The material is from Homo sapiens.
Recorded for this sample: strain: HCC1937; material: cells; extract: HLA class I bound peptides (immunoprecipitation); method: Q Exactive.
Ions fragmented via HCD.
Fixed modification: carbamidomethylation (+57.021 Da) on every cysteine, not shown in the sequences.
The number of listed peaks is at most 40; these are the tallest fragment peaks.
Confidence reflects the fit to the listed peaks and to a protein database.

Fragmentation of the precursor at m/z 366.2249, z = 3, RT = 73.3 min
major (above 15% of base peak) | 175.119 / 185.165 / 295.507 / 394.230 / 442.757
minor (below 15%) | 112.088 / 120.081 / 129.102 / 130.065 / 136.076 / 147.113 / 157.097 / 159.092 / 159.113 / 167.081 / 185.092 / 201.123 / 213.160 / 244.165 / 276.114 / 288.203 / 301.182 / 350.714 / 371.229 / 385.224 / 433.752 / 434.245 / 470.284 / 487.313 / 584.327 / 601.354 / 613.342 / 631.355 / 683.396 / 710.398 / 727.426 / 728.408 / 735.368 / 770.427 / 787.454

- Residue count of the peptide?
  Peptide length = 10 residues.

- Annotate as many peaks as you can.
  R-NH3 immonium 112.09
internal GV-CO 129.10
internal GV 157.10
internal PS-H2O 167.08
y1+ 175.12
internal PS 185.09
a2+ 185.17
b2+ 213.16
y8+++ 295.51
y5++ 301.18
y6++ 350.71
y7-H2O++ 385.22
y7++ 394.23
y8-H2O++ 433.75
y8-NH3++ 434.25
y8++ 442.76
y4-NH3+ 470.28
y4+ 487.31
y5-NH3+ 584.33
y5+ 601.35
y6-NH3+ 683.40
y7-NH3+ 770.43
y7+ 787.45

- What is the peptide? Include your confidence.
  LVPSVNGVRR
Estimated probability: 99%